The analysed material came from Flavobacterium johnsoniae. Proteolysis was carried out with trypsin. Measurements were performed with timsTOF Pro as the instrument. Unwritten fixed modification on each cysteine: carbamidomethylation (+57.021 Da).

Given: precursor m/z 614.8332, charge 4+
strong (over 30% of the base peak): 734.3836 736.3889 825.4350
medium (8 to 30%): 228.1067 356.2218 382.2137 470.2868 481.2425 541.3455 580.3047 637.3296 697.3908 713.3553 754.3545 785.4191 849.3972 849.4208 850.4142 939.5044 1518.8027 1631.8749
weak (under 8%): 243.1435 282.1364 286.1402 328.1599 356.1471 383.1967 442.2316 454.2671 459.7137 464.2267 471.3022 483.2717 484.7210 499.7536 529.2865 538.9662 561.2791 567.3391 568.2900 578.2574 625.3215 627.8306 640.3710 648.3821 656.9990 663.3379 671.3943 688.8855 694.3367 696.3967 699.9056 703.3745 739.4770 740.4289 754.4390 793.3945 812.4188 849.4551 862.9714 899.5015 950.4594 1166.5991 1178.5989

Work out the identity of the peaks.
ion	m/z
y4	481.2425
y5	580.3047
y6	637.3296
y7	734.3836
y8	849.4208
y9	950.4594
y15	1518.8027
y16	1631.8749
b6	696.3967
b7	825.4350
b12(2+)	640.3710
b13(2+)	697.3908
b13-17(2+)	688.8855
internal GGK	243.1435
internal GVNG	328.1599
internal PEE	356.1471

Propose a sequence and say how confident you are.
VKEIPEELGGKVNLTDPGVNGYK, 99%

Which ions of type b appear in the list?
b6, b7, b12 and b13.

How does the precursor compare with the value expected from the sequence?
The error is +3.2 ppm, given a calculated m/z of 614.8312.